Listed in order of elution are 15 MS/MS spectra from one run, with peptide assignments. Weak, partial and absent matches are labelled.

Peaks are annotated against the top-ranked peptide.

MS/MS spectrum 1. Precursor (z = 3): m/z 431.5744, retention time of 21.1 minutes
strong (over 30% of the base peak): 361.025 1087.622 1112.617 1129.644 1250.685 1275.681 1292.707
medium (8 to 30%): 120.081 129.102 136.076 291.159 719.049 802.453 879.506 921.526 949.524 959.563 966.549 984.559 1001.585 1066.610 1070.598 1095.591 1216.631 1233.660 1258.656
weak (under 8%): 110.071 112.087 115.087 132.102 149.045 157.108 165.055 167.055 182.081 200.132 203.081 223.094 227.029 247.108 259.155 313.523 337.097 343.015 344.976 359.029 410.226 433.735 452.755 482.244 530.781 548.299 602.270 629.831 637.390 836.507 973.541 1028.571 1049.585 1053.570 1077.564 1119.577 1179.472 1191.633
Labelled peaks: immonium R-NH3 (112.087), immonium F (120.081), immonium Y (136.076), b2(2+) (157.108), y1 (182.081), b3-NH3 (410.226), y6(2+) (433.735), y7-NH3(2+) (482.244), b6 (836.507), b7-NH3 (966.549), y8-NH3 (1119.577), precursor (1292.707)
Potential peptides:
* RRNPRRFQY, 0.90
Mods: none; Formula: C56H89N23O13; Precursor mass error: +0.3 ppm; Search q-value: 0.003

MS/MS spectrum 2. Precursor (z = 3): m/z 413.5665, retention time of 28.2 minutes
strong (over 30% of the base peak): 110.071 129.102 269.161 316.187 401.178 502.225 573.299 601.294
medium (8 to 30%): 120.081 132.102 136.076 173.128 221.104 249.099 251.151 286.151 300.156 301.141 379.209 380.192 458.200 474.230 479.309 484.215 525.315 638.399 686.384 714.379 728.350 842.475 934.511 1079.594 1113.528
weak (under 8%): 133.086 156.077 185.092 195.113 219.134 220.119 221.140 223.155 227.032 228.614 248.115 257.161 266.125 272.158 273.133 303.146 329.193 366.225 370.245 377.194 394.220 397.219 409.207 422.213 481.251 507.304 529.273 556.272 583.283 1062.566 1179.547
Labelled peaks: immonium H (110.071), y1 (132.102), y2-H2O (251.151), y2 (269.161), int LKQ (370.245), y3-H2O (379.209), y3-NH3 (380.192), int KQH (394.220), y3 (397.219), y4-H2O (507.304), y4 (525.315), a5 (573.299), b5-H2O (583.283), b5 (601.294), y5 (638.399), a6 (686.384), b6 (714.379), b7 (842.475)
Potential peptides:
* RLSDELKQHL, 0.98
Mods: none; Formula: C53H91N17O17; Precursor mass error: -0.2 ppm; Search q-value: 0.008

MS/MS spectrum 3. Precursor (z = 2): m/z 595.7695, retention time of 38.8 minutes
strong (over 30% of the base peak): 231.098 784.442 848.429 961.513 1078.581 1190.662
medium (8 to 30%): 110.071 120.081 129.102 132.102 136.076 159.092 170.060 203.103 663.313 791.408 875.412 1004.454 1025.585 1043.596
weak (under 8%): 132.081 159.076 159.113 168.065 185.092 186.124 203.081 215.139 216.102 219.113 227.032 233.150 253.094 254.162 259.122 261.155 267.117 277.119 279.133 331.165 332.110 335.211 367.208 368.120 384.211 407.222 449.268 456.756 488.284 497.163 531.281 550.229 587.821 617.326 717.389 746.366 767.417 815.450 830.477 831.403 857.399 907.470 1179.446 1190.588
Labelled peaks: y1 (132.102), immonium W (159.092), y4 (488.284), y5 (617.326), y6 (746.366), y7-H2O (857.399), y7 (875.412), y8 (1004.454)
Potential peptides:
* WEEEEREAL, 0.90
Mods: none; Formula: C51H75N13O20; Precursor mass error: -0.6 ppm; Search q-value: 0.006

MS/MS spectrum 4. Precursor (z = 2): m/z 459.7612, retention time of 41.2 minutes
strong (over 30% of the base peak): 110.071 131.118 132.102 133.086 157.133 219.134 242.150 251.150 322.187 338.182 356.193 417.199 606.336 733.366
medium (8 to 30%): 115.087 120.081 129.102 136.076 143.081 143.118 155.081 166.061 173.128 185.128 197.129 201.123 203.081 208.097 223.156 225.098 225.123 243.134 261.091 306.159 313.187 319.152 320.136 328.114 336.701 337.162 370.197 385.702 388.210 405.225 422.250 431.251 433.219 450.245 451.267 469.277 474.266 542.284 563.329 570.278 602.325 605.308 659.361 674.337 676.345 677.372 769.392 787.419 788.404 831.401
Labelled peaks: immonium H (110.071), y1 (132.102), y2-H2O (201.123), y2 (219.134), b2-NH3 (225.123), b2 (242.150), b3 (313.187), int AHL (322.187), int QAH (337.162), y3-H2O (338.182), y3 (356.193), b7-NH3(2+) (385.702), int HLH (388.210), a4 (422.250), b4-NH3 (433.219), b4 (450.245), y4-H2O (451.267), y4 (469.277), b5 (563.329), y5 (606.336), y6-H2O (659.361), y6 (677.372), b7 (787.419), y7-NH3 (788.404)
Potential peptides:
* LQAHLHSL, 0.95
Mods: none; Formula: C41H67N13O11; Precursor mass error: -0.5 ppm; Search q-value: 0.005

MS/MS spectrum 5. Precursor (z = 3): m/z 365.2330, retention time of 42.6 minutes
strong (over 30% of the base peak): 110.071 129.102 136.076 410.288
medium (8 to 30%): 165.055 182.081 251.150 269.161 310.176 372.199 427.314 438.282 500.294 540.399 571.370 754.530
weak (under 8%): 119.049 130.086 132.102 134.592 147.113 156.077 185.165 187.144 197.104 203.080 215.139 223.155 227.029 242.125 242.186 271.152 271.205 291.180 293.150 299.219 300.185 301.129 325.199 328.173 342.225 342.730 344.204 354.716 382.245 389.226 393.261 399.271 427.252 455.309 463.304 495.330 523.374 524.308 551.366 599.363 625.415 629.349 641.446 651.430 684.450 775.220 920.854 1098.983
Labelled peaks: immonium H (110.071), y1 (132.102), b2-NH3 (197.104), y2-H2O (251.150), y2 (269.161), b3 (271.152), b6-H2O(2+) (291.180), b6(2+) (300.185), a4 (344.204), b4 (372.199), y3 (382.245), y4 (495.330), b5 (500.294), a6 (571.370), b6 (599.363)
Potential peptides:
* GRGTKVILHL, 0.99
Mods: none; Formula: C49H88N16O12; Precursor mass error: +0.4 ppm; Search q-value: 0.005

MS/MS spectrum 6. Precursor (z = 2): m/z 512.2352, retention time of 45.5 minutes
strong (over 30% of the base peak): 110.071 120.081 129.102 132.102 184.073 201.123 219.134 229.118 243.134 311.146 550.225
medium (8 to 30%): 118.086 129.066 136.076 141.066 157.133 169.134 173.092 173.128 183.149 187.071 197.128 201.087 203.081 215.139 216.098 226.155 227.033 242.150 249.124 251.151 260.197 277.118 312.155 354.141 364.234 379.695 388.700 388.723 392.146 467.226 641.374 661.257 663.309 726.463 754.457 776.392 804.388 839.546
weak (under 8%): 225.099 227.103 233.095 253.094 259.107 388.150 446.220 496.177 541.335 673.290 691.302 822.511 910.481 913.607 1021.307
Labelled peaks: no ion series assigned
Potential peptides: no confident match

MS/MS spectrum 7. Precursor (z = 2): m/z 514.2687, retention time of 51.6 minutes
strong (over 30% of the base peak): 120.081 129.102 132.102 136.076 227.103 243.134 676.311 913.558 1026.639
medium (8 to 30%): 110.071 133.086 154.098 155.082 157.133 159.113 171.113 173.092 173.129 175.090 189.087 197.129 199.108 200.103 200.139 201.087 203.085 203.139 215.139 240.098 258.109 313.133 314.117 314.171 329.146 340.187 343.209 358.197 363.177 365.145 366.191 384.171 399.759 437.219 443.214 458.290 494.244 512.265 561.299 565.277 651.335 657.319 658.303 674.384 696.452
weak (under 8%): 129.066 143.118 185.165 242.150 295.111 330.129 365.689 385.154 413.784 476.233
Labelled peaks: y1 (132.102), a2 (215.139), b2 (243.134), b3 (314.171), y3-H2O (340.187), y3 (358.197), b4 (443.214)
Potential peptides:
* IEAEQVPEL, 0.75
* something unlisted, 0.25

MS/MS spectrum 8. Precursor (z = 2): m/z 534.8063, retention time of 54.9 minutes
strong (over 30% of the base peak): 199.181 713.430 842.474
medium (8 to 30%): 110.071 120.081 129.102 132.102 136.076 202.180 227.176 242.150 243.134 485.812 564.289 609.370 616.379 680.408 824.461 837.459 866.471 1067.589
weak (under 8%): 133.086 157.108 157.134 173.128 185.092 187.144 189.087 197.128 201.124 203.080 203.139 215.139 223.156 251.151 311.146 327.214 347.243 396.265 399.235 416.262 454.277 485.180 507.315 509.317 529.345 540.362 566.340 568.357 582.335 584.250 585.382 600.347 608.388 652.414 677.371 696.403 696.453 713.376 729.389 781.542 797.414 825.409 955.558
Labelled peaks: y1 (132.102), y2 (203.139), b3 (399.235), b5 (609.370), a6 (652.414), b6 (680.408), b8 (866.471)
Potential peptides:
* RELPLAADAL, 0.85
* something unlisted, 0.15
Mods: none; Formula: C47H81N13O15; Precursor mass error: +0.5 ppm; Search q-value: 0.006

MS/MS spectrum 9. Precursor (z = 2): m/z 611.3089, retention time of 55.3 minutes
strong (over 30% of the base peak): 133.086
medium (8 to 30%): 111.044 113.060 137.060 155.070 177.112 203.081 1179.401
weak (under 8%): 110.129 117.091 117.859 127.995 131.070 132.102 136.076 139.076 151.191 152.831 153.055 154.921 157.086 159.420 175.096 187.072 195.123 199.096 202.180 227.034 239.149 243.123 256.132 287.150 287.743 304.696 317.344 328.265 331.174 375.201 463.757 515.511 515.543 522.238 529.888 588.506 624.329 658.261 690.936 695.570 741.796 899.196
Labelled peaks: no ion series assigned
Potential peptides: none found

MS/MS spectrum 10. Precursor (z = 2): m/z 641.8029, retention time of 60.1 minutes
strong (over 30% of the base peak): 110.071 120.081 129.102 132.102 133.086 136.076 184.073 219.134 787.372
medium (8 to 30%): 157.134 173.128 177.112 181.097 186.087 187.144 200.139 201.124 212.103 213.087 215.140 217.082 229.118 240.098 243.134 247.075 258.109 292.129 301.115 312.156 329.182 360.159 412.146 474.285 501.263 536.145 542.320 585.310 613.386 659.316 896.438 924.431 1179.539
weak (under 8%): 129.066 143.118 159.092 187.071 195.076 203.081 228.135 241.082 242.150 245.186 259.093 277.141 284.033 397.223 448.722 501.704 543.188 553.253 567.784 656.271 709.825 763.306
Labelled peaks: y1 (132.102), immonium Y (136.076), a2 (201.124), y2 (219.134), b2 (229.118), int GQD (301.115), y3-H2O (329.182), int DML (360.159)
Potential peptides:
* VEGQDMLYQSL, 0.50
* something unlisted, 0.50

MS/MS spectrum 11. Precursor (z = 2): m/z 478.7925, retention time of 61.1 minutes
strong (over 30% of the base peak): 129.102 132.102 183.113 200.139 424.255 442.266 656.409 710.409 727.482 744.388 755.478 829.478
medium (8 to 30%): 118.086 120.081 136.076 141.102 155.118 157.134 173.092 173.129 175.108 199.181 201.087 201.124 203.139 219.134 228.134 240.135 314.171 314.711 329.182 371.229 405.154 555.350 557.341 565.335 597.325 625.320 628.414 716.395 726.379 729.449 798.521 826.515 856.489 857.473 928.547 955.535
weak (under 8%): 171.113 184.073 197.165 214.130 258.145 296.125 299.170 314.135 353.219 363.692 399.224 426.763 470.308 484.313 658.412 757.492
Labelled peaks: y1 (118.086), y2-H2O (228.134), b2-H2O (240.135), b2 (258.145), b3 (329.182), b4-H2O (424.255), b4 (442.266), b5 (555.350)
Potential peptides:
* KEAIIVGQV, 0.45
* KEALLNGLV, 0.35
* something unlisted, 0.20
Different peptides fit this precursor.

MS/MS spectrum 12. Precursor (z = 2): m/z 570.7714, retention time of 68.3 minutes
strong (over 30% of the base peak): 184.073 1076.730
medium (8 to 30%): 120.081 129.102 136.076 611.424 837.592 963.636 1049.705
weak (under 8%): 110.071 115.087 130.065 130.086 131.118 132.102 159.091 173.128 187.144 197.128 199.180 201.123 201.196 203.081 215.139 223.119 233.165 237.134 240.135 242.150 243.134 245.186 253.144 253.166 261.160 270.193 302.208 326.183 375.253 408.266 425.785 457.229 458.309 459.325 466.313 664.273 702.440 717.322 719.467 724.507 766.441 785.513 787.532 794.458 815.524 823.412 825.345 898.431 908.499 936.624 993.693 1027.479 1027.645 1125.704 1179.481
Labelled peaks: no ion series assigned
Potential peptides: unassigned

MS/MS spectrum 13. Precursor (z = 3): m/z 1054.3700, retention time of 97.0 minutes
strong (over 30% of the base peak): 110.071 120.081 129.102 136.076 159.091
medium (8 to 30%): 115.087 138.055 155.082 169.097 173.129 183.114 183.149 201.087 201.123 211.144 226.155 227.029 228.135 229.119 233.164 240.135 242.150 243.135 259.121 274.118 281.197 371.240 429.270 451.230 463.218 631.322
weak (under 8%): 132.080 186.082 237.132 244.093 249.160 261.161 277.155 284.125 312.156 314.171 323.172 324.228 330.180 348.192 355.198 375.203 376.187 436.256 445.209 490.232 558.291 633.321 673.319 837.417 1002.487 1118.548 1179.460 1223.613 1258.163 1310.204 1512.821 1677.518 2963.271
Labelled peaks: no ion series assigned
Potential peptides: not identified

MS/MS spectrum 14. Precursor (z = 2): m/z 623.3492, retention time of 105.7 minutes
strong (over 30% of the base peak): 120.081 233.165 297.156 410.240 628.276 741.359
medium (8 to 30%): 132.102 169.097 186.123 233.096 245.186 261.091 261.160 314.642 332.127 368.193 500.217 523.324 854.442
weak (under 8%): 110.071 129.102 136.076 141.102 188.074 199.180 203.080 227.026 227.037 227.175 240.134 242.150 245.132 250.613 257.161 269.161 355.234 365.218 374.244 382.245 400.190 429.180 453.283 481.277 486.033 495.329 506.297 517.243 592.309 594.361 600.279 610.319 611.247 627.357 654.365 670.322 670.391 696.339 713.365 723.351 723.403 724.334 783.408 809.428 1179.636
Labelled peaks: immonium F (120.081), y1 (132.102), int AP-CO (141.102), int AP (169.097), y2-H2O (227.175), a2 (233.096), int LF-CO (233.165), int APA (240.134), int QL (242.150), y2 (245.186), b2 (261.091), int LF (261.160), int PAQ (297.156), b3 (332.127), int QLL (355.234), int APAQ (368.193), y3-H2O (374.244), int PAQL (410.240), b4 (429.180), b5 (500.217), int PAQLL (523.324), a6 (600.279), b6-NH3 (611.247), b6 (628.276), int PAQLLF (670.391), a7 (713.365), b7-H2O (723.351), b7-NH3 (724.334), b7 (741.359), b8 (854.442)
Potential peptides:
* MEAPAQLLFLL, 0.99
Mods: none; Formula: C59H96N12O15S; Precursor mass error: -0.0 ppm; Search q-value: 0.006

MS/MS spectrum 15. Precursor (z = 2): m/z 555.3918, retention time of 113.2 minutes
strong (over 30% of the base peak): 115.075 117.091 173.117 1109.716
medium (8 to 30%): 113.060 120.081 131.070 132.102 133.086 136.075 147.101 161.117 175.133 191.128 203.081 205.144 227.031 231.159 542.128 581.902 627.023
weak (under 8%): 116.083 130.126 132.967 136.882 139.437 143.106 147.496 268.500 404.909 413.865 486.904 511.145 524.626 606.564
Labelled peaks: no ion series assigned
Potential peptides: no confident match

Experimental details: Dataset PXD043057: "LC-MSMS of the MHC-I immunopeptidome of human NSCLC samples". The sample was taken from Homo sapiens. Experimental condition: material: lung tumor tissue; clinical group: non-small cell lung carcinoma; extract: MHC class I immunoprecipitation (W6/32), eluted peptides. The experiment did not involve protease digestion of the sample. MS used: orbitrap.